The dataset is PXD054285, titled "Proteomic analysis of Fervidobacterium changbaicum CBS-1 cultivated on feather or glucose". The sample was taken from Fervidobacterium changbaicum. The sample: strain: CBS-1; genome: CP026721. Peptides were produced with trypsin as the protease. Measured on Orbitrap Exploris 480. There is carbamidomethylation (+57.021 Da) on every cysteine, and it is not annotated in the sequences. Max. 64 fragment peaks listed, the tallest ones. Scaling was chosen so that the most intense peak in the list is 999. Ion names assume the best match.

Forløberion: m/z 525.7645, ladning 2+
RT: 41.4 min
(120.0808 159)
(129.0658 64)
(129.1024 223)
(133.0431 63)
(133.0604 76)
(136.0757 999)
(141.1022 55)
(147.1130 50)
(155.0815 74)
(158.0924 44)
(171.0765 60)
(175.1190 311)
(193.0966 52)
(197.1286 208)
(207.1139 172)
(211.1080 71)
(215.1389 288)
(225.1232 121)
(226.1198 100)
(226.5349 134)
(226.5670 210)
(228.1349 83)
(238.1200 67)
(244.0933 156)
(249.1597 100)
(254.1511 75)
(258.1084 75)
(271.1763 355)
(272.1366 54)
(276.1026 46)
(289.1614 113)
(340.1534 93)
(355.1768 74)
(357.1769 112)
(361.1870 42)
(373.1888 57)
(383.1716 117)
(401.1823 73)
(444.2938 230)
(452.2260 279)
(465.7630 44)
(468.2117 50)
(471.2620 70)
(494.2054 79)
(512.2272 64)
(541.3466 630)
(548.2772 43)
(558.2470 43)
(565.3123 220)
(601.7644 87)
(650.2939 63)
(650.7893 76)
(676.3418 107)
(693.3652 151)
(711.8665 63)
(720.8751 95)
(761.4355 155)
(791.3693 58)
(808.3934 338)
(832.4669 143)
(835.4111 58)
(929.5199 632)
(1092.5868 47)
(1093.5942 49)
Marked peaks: 136.0757 is Y immonium, 158.0924 is y1-NH3, 175.1190 is y1, 215.1389 is a2, 225.1232 is b2-H2O, 272.1366 is y2-NH3, 289.1614 is y2, 340.1534 is b3-H2O, 357.1769 is internal LDQ, 452.2260 is y3, 468.2117 is b4-H2O, 548.2772 is y4-NH3, 565.3123 is y4, 676.3418 is y5-NH3, 693.3652 is y5, 791.3693 is y6-NH3, 808.3934 is y6
Best match: ELDQLYNR (prob. 99%)
Mods: none | Error: +0.3 ppm | Intensity explained: 37% | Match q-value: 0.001 | From protein: Cell division protein ZapA (CBS1_04870, A0ABX5QRQ8) | Neutral mass: 1049.514 Da